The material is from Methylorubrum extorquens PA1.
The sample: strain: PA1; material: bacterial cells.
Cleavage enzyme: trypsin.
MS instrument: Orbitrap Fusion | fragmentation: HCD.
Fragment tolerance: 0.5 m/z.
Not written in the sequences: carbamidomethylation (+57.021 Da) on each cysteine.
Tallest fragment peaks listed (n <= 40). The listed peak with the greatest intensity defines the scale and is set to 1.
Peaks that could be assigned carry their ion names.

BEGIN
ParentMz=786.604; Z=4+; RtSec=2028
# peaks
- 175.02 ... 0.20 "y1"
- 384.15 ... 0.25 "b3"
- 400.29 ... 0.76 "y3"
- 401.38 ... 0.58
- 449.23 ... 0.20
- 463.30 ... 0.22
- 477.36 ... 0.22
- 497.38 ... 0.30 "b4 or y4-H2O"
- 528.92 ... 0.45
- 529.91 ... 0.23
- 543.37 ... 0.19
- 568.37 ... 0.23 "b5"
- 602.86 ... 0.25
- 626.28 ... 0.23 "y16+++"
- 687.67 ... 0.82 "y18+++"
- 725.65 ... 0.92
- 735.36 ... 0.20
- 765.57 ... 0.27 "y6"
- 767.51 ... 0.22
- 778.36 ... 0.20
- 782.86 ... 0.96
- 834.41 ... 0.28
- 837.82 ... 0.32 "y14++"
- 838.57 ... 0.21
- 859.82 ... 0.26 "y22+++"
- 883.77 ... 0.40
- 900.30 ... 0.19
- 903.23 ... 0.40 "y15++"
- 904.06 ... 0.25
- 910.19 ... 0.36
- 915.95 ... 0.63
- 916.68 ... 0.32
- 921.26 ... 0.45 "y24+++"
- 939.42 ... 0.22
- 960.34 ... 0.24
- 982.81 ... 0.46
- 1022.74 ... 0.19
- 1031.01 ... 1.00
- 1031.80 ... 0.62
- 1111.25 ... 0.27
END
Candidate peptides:
1) MDHLAKDICPSAMGYHNQGHDSYDPKR (high, 90%)
Mods: only the fixed ones
Chemical formula: C132H199N41O43S3
Calculated mass: 3142.3808 Da
Share of listed intensity explained: 30%
Neutral mass: 3142.387 Da